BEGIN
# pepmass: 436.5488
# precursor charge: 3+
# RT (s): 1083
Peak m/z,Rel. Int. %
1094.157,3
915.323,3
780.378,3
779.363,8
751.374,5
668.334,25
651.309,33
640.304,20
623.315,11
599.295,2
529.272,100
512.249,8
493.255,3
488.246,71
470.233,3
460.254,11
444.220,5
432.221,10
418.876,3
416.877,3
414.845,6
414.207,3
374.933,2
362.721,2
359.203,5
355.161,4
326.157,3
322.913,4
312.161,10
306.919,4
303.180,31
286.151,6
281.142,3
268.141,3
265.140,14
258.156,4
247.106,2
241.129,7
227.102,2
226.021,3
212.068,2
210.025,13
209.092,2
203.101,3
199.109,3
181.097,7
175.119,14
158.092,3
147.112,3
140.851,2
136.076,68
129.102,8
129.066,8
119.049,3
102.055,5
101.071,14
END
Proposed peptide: TRTEYQPEQR - firm
Mods: none
Monoisotopic mass: 1306.6266 Da
Intensity explained: 77%
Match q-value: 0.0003
Neutral mass: 1306.625 Da
Residues whose order the peaks leave open: T1-R2
Fragment annotation: 175.12 (y1), 303.18 (y2), 432.22 (y3), 529.27 (y4), 265.14 (y4^2), 258.16 (b2), 359.20 (b3), 488.25 (b4), 651.31 (b5), 326.16 (b5^2), 779.36 (b6), 158.09 (y1-17), 286.15 (y2-17), 414.21 (y3-18), 512.25 (y4-17), 640.30 (y5-17), 241.13 (b2-17), 470.23 (b4-18), 460.25 (a4), 623.32 (a5), 751.37 (a6), 199.11 (internal PE-28), 209.09 (internal PE-18), 227.10 (internal PE), 355.16 (internal QPE), 101.07 (Imm-Q), 102.06 (Imm-E), 136.08 (Imm-Y)

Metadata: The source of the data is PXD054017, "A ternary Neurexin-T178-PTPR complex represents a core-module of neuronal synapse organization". The study covers Mus musculus and Rattus norvegicus. Cleavage enzyme: trypsin.